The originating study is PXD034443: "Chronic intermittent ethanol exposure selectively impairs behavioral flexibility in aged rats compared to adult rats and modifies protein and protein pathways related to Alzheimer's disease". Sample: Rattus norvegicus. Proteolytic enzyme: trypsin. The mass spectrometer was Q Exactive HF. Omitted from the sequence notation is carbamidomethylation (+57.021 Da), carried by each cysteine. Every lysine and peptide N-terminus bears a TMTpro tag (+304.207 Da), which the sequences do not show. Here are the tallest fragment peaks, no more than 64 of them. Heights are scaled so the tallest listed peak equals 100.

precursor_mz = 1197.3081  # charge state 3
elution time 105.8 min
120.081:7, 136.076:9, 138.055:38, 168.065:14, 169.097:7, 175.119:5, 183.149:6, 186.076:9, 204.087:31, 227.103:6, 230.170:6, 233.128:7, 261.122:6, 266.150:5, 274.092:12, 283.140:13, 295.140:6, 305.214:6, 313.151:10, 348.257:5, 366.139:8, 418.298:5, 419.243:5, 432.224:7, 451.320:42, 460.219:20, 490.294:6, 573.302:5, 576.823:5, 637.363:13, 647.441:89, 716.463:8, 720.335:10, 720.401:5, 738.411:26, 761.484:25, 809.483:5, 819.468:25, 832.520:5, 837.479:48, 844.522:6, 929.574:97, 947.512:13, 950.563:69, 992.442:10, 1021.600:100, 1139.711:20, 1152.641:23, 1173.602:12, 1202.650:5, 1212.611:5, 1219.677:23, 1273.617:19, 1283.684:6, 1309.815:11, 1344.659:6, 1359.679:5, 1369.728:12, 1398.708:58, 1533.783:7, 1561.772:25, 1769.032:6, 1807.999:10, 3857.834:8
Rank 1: NAFTVLAMMDYPYPTNFLGPLPANPVK
Confidence: almost certain, 99%
Modifications: only the fixed ones
Chemical formula: C156[13C]14H259N33[15N]4O43S2
Monoisotopic mass: 3588.9010 Da
Error: +0.4 ppm
Intensity explained: 73%
Fragment annotation: imm. F (120.08) | imm. Y (136.08) | int PA (169.10) | int YP-CO (233.13) | int YP (261.12) | int PAN (283.14) | int PTN-H2O (295.14) | intact tag (305.21) | int PTN (313.15) | int NFLG (432.22) | y1 (451.32) | int PTNF (460.22) | b2 (490.29) | int PTNFL (573.30) | b3 (637.36) | y3 (647.44) | int PYPTNF (720.34) | b4-H2O (720.40) | b4 (738.41) | y4 (761.48) | a5 (809.48) | b5-H2O (819.47) | y5 (832.52) | b5 (837.48) | y6 (929.57) | b6 (950.56) | b7 (1021.60) | y8 (1139.71) | b8 (1152.64) | b9 (1283.68) | y10 (1309.82) | b10 (1398.71) | a11 (1533.78) | b11 (1561.77) | y14 (1769.03)